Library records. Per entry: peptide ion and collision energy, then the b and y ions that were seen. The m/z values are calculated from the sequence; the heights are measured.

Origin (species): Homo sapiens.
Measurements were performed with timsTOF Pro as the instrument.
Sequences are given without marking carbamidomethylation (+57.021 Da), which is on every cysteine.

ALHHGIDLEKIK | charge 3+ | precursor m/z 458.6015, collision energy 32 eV
-----
322.187 58 (b3)
516.268 30 (b5)
517.334 70 (y4)
629.352 100 (b6)
630.419 39 (y5)
744.379 67 (b7)
858.529 75 (y7)
915.551 50 (y8)
-----

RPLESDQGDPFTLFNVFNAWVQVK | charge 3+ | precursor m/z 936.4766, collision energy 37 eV
-----
374.240 23 (y3)
659.388 19 (y5)
672.315 37 (b12 2+)
730.425 32 (y6)
802.391 38 (b14 2+)
826.405 100 (b7)
844.468 27 (y7)
905.488 35 (y15 2+)
908.947 29 (b16 2+)
982.481 39 (b17 2+)
991.512 27 (y17 2+)
991.536 25 (y8)
998.454 31 (b9)
1075.021 12 (b19 2+)
1090.604 18 (y9)
1095.506 23 (b10)
1204.647 18 (y10)
1242.575 9 (b11)
1281.624 43 (b22 2+)
-----

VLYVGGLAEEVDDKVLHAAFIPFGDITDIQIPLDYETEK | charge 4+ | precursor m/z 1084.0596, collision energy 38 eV
-----
213.160 13 (b2)
376.223 37 (b3)
475.292 19 (b4)
497.740 21 (y8 2+)
506.246 19 (y4)
532.313 26 (b5)
554.282 25 (y9 2+)
589.334 32 (b6)
669.309 6 (y5)
674.853 14 (y11 2+)
732.367 22 (y12 2+)
773.456 22 (b8)
782.891 25 (y13 2+)
784.336 13 (y6)
839.433 19 (y14 2+)
897.420 13 (y7)
925.457 23 (y16 2+)
990.525 28 (b19 2+)
994.473 100 (y8)
1064.060 15 (b20 2+)
1107.557 73 (y9)
1120.602 15 (b21 2+)
1235.615 16 (y10)
1242.662 8 (b23 2+)
1435.752 23 (b27 2+)
1463.726 17 (y12)
1493.266 10 (b28 2+)
1564.774 9 (y13)
-----

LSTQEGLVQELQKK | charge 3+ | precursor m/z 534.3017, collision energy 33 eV
-----
275.208 85 (y2)
387.229 60 (y6 2+)
436.764 66 (y7 2+)
516.350 85 (y4)
521.816 7 (y9 2+)
586.338 52 (y10 2+)
616.294 60 (b6)
645.393 52 (y5)
650.367 100 (y11 2+)
744.407 56 (y13 2+)
773.452 44 (y6)
872.520 71 (y7)
1042.625 53 (y9)
1171.668 33 (y10)
-----

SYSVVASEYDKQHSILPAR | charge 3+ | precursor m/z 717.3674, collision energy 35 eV
-----
338.135 67 (b3)
343.209 51 (y3)
437.203 56 (b4)
456.293 40 (y4)
525.314 65 (y9 2+)
536.271 31 (b5)
569.377 44 (y5)
656.409 26 (y6)
728.881 73 (y12 2+)
747.847 72 (b13 2+)
772.397 100 (y13 2+)
793.468 36 (y7)
807.915 77 (y14 2+)
857.450 39 (y15 2+)
906.984 35 (y16 2+)
921.526 17 (y8)
950.500 54 (y17 2+)
1032.031 57 (y18 2+)
1164.648 20 (y10)
-----

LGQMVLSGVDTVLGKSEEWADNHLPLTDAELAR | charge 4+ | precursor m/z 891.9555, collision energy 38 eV
-----
299.171 100 (b3)
430.212 36 (b4)
529.280 42 (b5)
985.531 28 (y9)
1033.993 28 (y18 2+)
1126.551 44 (y20 2+)
-----

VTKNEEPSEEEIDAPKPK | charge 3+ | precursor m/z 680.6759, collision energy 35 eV
-----
244.166 59 (y2)
270.679 100 (y5 2+)
449.256 75 (y8 2+)
469.313 13 (y4)
540.350 60 (y5)
572.262 55 (b10 2+)
655.377 52 (y6)
670.341 50 (y12 2+)
701.346 29 (b6)
734.862 66 (y13 2+)
768.461 36 (y7)
885.431 40 (b8)
897.504 47 (y8)
920.452 41 (y16 2+)
970.976 87 (y17 2+)
1014.474 78 (b9)
1026.547 56 (y9)
1143.516 47 (b10)
-----

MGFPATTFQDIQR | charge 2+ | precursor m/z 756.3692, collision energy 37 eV
-----
416.262 36 (y3)
504.228 70 (b5)
531.289 78 (y4)
605.275 26 (b6)
659.347 45 (y5)
806.416 88 (y6)
853.391 68 (b8)
907.463 68 (y7)
1008.511 100 (y8)
1176.601 49 (y10)
-----

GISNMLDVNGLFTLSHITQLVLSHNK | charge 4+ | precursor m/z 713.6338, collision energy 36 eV
-----
261.156 10 (y2)
398.215 52 (y3)
485.247 73 (y4)
598.331 26 (y5)
616.312 53 (b6)
697.399 100 (y6)
731.339 52 (b7)
745.428 72 (y13 2+)
795.952 76 (y14 2+)
810.483 28 (y7)
830.408 44 (b8)
869.486 78 (y15 2+)
926.028 60 (y16 2+)
938.542 35 (y8)
954.539 47 (y17 2+)
1001.472 46 (b10)
1011.560 83 (y18 2+)
1039.589 43 (y9)
1061.094 58 (y19 2+)
1152.674 42 (y10)
1289.732 63 (y11)
1376.765 44 (y12)
-----